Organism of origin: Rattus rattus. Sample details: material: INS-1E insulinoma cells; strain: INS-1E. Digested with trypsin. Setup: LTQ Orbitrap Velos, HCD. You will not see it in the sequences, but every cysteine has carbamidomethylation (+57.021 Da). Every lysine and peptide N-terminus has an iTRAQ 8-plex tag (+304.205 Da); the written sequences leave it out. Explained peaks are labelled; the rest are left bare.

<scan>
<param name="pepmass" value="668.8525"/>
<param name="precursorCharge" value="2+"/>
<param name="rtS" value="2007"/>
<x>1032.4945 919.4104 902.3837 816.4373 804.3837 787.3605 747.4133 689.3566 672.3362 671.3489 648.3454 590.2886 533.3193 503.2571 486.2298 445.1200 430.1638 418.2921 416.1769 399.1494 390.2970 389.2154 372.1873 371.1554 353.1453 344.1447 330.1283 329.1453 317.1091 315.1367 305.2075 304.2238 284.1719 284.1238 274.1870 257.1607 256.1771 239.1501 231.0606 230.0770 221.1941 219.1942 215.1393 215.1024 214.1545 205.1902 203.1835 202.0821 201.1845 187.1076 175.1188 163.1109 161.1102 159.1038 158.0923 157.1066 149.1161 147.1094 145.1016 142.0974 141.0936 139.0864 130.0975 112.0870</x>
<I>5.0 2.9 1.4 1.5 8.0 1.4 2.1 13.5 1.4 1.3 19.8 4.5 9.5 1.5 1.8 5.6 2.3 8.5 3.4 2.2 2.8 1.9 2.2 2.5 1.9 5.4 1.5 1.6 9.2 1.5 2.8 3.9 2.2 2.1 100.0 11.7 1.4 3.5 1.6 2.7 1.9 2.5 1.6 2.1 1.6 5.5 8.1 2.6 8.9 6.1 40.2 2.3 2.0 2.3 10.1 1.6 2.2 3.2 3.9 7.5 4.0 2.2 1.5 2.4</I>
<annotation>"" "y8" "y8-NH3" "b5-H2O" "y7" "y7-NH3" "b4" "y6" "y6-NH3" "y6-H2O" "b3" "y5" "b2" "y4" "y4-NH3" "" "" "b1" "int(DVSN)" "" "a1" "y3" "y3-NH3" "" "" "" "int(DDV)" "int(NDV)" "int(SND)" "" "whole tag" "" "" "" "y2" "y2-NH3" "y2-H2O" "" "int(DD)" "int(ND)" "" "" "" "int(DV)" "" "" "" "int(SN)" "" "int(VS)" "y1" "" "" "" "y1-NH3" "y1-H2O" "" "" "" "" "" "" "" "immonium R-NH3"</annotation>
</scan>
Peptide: LDDVSNDVR, confident, 99%
Elemental formula: C48[13C]7H93N16[15N]O21
Explained intensity: 74%
Backbone bonds with an ion: 8 of 8
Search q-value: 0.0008
Precursor neutral mass: 1335.690 Da